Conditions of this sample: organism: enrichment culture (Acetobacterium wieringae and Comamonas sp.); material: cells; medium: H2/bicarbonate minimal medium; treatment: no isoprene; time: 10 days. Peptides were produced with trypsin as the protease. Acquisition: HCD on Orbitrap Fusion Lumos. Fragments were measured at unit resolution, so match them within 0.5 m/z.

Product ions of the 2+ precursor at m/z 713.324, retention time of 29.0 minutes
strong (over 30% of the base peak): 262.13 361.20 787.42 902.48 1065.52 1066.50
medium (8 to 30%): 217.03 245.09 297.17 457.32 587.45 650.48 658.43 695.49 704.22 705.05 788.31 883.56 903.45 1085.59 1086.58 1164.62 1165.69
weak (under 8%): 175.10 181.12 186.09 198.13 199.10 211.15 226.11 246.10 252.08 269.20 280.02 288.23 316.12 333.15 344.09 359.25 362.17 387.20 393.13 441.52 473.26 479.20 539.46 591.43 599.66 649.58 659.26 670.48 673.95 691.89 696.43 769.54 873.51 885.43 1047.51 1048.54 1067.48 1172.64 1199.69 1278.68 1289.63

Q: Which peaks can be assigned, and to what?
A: 175.10 is y1, 359.25 is y3, 473.26 is y4, 587.45 is y5, 658.43 is y6, 787.42 is y7, 902.48 is y8, 1065.52 is y9, 1164.62 is y10, 1278.68 is y11, 262.13 is b2, 361.20 is b3, 1067.48 is b9, 769.54 is y7-H2O, 885.43 is y8-NH3, 1047.51 is y9-H2O, 245.09 is b2-NH3, 344.09 is b3-NH3, 333.15 is a3, 704.22 is p-H2O++, 362.17 is b3 iso1, 659.26 is y6 iso1, 788.31 is y7 iso1, 903.45 is y8 iso1, 1066.50 is y9 iso1, 1165.69 is y10 iso1

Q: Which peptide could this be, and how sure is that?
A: M(ox)NVYDEANNLAR
Estimated probability: 0.99
Close rivals: none

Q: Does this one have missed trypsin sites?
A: No missed cleavages.

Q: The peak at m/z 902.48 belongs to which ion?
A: The peak at m/z 902.48 comes from y8, that is, the last 8 residues (DEANNLAR), charge 1+.